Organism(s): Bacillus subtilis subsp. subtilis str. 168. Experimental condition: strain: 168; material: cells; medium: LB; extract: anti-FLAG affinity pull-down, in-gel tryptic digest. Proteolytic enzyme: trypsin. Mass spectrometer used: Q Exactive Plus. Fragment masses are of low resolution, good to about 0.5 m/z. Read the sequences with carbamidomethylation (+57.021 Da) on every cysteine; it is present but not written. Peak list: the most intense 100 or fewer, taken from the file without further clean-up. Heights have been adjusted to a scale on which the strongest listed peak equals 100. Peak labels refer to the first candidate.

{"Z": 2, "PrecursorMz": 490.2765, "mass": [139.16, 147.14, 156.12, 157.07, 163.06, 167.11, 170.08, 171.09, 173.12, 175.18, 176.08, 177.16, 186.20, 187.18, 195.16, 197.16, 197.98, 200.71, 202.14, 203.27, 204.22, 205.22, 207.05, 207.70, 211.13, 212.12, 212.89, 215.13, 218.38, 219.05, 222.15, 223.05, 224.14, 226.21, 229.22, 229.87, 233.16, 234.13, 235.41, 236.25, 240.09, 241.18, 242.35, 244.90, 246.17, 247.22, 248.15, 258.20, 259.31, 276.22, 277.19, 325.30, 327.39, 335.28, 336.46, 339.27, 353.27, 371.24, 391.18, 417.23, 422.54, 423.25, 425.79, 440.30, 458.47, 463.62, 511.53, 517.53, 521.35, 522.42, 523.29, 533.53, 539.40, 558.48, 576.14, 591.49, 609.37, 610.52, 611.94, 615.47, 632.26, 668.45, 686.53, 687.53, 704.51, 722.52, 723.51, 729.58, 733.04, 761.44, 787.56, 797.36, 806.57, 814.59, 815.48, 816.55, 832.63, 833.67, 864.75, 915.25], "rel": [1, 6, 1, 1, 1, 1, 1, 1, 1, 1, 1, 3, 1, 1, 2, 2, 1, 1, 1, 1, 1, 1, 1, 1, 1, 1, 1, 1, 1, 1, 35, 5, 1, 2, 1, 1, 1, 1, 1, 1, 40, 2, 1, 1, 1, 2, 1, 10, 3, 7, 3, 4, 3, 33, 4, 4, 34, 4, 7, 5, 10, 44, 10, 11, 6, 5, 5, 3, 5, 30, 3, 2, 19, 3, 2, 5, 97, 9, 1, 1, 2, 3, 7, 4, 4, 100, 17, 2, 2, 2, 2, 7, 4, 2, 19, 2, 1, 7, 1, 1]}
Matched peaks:
147.14 y1
240.09 b2-H2O
258.20 b2
276.22 y2
353.27 b3-H2O
371.24 b3
423.25 y3
425.79 y7²⁺
440.30 b4-H2O
522.42 y4
523.29 y4 iso1
539.40 b5-H2O
609.37 y5
610.52 y5 iso1
686.53 b6-H2O
722.52 y6
723.51 y6 iso1
815.48 b7-H2O
Sequence: EKLSVFEK, near certain
Theoretical neutral mass: 978.5386 Da
Precursor mass error: -0.2 ppm
Cleavages seen: 7 of 7
From protein: DNA topoisomerase 3 (topB, P96583)
Protein positions: 678-685
Taxon: Bacillus subtilis
Measured neutral mass: 978.538 Da
Order not fixed by the main ion series: none